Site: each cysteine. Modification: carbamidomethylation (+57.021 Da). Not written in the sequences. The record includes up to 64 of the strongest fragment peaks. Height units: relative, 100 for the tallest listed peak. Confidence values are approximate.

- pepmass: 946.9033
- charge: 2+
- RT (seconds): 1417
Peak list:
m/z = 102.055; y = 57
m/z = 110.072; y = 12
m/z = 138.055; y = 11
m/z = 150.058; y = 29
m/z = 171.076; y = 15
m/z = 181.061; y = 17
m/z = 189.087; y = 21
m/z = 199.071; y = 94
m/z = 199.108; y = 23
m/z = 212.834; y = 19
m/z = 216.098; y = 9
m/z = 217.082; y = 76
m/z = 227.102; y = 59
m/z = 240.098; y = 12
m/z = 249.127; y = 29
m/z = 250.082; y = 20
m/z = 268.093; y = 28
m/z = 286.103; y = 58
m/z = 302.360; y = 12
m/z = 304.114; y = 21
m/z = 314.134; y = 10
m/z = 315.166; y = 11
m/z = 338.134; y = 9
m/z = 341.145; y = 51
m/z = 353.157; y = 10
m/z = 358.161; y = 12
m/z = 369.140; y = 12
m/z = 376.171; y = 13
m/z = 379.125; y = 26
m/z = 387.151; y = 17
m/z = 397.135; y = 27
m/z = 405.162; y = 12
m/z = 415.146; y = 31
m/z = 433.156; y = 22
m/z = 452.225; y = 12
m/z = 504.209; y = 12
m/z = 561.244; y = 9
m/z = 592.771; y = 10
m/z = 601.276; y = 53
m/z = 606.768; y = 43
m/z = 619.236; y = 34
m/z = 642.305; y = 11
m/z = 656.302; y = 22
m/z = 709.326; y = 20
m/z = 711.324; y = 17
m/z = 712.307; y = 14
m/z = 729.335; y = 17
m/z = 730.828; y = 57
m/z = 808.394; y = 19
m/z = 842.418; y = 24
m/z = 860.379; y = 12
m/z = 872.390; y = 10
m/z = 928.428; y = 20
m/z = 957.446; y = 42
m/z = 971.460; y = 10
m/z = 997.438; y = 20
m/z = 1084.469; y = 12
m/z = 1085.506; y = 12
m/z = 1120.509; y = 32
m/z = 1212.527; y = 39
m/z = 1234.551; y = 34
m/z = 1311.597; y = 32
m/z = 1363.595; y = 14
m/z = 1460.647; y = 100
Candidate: ESSEPENYDIQHSGAVM - confident, 99%
Chemical formula: C78H117N21O32S; Precursor mass error: +1.4 ppm; Cleavages seen: 12 of 16; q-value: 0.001; Neutral mass: 1891.792 Da; Specificity: one end was not made by the enzyme
Assignments: 1460.65 y13+ | 199.07 b2-H2O+ | 217.08 b2+ | 227.10 internal EP | 286.10 b3-H2O+ | 102.06 a1+ | 730.83 y13++ | 601.28 y6+ | 341.15 internal PEN | 957.45 y9+ | 619.24 internal PENYD | 1234.55 y11+ | 1120.51 y10+ | 415.15 b4-H2O+ | 249.13 y2+ | 150.06 y1+ | 842.42 y8+ | 199.11 internal EP-CO | 433.16 b4+ | 304.11 b3+ | 189.09 a2+ | 711.32 y7-H2O+ | 729.34 y7+ | 1363.60 y12+ | 712.31 y7-NH3+ | 504.21 internal PENY | 110.07 Imm-H | 405.16 a4+ | 315.17 internal SGAV | 353.16 internal QHS | 314.13 internal SEP | 216.10 internal SGA

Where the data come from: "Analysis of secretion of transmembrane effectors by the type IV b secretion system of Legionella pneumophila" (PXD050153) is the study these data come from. The sample was sourced from Legionella pneumophila. Protease: trypsin. Fragmentation: HCD; instrument: Q Exactive.